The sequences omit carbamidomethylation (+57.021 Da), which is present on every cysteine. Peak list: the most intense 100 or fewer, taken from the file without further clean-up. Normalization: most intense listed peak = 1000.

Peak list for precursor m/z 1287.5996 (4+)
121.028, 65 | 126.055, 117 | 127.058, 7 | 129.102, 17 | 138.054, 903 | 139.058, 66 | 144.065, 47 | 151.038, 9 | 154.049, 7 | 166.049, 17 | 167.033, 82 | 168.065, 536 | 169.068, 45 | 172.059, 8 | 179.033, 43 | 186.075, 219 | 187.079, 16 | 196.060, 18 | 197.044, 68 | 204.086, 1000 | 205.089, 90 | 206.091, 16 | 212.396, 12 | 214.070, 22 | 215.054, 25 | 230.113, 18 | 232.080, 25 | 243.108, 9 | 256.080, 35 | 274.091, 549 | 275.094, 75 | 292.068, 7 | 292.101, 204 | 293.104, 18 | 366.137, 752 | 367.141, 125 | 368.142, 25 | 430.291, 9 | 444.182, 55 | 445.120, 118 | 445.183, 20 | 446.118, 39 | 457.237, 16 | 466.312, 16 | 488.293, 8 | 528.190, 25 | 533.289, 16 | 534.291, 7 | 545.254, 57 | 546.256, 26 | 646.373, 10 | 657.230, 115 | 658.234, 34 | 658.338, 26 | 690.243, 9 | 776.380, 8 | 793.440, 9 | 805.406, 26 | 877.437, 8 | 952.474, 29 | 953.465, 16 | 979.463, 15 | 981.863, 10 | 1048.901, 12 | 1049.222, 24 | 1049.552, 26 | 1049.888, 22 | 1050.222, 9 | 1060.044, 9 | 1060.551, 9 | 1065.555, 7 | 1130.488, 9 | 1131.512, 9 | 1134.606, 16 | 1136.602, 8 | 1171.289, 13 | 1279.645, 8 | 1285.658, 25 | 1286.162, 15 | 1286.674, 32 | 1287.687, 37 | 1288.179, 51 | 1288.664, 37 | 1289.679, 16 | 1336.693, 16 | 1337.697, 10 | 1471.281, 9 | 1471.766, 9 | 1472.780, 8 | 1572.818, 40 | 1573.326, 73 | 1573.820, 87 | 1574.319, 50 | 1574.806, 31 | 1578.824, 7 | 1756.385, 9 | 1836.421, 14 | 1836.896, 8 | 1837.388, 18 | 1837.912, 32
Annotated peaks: none made
Shortlist: not identified
Measured neutral mass: 5146.369 Da

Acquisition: Sample: Homo sapiens. Sample conditions: material: blood plasma; clinical group: intubated premature infant with lung injury. Protease for the digest: trypsin. MS/MS on Q Exactive, fragmentation by HCD.